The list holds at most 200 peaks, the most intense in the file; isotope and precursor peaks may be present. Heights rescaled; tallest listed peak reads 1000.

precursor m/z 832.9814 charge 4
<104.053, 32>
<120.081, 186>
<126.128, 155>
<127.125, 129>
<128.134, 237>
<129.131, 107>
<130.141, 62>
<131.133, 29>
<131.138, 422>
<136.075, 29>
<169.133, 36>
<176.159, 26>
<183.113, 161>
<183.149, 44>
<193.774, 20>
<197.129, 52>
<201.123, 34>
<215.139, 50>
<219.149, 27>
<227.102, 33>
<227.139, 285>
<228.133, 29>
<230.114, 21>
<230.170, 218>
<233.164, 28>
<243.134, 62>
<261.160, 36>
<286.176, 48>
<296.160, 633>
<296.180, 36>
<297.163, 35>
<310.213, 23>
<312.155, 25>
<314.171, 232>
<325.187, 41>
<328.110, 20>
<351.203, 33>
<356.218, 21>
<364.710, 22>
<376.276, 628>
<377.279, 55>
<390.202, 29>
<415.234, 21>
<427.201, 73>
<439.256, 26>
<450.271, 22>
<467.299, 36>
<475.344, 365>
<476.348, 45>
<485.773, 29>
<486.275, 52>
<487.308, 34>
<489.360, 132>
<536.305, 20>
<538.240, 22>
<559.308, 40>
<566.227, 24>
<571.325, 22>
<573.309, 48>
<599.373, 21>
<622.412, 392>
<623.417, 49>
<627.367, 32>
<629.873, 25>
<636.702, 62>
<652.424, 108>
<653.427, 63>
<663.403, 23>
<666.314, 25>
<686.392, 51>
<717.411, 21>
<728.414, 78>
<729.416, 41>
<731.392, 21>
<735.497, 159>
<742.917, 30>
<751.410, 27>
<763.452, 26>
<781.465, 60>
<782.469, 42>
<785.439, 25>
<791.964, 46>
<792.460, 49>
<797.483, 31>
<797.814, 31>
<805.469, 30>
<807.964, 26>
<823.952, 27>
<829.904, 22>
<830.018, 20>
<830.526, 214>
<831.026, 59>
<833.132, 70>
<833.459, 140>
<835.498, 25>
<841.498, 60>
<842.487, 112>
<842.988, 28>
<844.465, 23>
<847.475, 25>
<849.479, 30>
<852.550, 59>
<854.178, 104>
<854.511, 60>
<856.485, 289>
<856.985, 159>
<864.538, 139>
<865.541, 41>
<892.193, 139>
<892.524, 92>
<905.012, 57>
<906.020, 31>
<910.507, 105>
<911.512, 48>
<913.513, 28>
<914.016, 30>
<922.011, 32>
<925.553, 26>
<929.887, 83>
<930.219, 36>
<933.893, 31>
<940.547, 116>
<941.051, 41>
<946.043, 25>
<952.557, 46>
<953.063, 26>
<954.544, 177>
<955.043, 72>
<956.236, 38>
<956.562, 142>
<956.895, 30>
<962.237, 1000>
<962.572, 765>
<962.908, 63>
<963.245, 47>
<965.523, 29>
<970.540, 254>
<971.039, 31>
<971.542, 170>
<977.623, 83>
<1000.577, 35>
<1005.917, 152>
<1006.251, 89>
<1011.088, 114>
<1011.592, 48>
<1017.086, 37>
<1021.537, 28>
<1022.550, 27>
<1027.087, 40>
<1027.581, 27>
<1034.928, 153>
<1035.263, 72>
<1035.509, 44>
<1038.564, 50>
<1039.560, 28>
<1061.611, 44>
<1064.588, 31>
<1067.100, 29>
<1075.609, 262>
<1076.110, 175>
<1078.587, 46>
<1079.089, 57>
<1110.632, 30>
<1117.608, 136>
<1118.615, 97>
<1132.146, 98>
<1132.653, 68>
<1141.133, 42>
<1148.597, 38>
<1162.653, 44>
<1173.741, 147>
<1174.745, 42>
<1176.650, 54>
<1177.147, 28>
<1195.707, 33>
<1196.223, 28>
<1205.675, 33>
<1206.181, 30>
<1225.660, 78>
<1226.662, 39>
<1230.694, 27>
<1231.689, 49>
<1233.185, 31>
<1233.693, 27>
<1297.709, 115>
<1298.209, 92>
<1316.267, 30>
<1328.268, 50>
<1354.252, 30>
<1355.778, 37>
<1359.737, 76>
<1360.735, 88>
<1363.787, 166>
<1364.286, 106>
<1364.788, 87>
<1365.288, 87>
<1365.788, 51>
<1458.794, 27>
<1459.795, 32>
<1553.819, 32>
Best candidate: (ac)-ALSMPLNGLK(tmt)EEDK(tmt)EPVIELFVK(tmt) - 99%
Mods: acetylation on the N-terminus, a TMT 6/10/11-plex tag on K10, a TMT 6/10/11-plex tag on K14 and a TMT 6/10/11-plex tag on K23 | Molecular formula: C144[13C]12H257N30[15N]3O43S | Theoretical neutral mass: 3327.8972 Da | Share of listed intensity explained: 58% | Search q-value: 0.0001 | From protein: Chloride intracellular channel protein (CLIC4, A0ABI8AD37) | Organism: Felis catus | Measured neutral mass: 3327.896 Da | Stretches of unproven order: A1-L2, G8-L9, E12-D13, K14-E15, P16-V17
Fragment ions: 962.237 y19(3+), 962.572 y19(3+) 13C, 296.160 b3-18, 376.276 y1, 131.138 tag reporter, 622.412 y3, 475.344 y2, 227.139 b2, 128.134 tag reporter, 314.171 b3, 230.170 tag ion, 830.526 y10(2+), 120.081 immonium F, 183.113 internal-LS-18, 735.497 y4, 126.128 tag reporter, 1034.928 y21(3+), 1005.917 y20(3+), 1173.741 y8, 864.538 y5, 892.193 y17(3+), 127.125 tag reporter, 1297.709 b19(2+), 129.131 tag reporter, 854.178 y16(3+), 1298.209 b19(2+) 13C, 892.524 y17(3+) 13C, 1006.251 y20(3+) 13C, 929.887 y18(3+), 977.623 y6, 427.201 b4-18, 1035.263 y21(3+) 13C, 962.908 y19(3+) 13C2, 130.141 tag reporter, 243.134 internal-IE, 854.511 y16(3+) 13C, 852.550 internal-PLNGLK(tmt), 831.026 y10(2+) 13C, 1079.089 b15(2+) 13C, 377.279 y1 13C, 1176.650 b17(2+), 197.129 internal-PV, 215.139 internal-IE-28, 623.417 y3 13C, 286.176 a3, 963.245 y19(3+) 13C3, 952.557 y12(2+), 1078.587 b15(2+), 476.348 y2 13C, 1174.745 y8 13C, 325.187 internal-PLN, 865.541 y5 13C, 1017.086 y13(2+), 261.160 internal-LF, 169.133 internal-PV-28, 930.219 y18(3+) 13C, 297.163 b3-18 13C, 201.123 internal-LS, 487.308 internal-K(tmt)E, 1195.707 y14(2+), 227.102 internal-EP, 104.053 immonium M, 797.483 y14(3+), 797.814 y14(3+) 13C, 1233.185 b18(2+), 1354.252 b20(2+), 228.133 internal-LN, 390.202 internal-ELF, 131.133 tag reporter, 233.164 internal-LF-28, 1177.147 b17(2+) 13C, 1233.693 b18(2+) 13C, 439.256 internal-EPVI, 953.063 y12(2+) 13C, 310.213 internal-PVI, 356.218 internal-IEL

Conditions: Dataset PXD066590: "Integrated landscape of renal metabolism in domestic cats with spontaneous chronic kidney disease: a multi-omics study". Source organism: Felis catus. Conditions of this sample: material: kidney medulla. The protease here was trypsin. Which instrument? Orbitrap Fusion Lumos.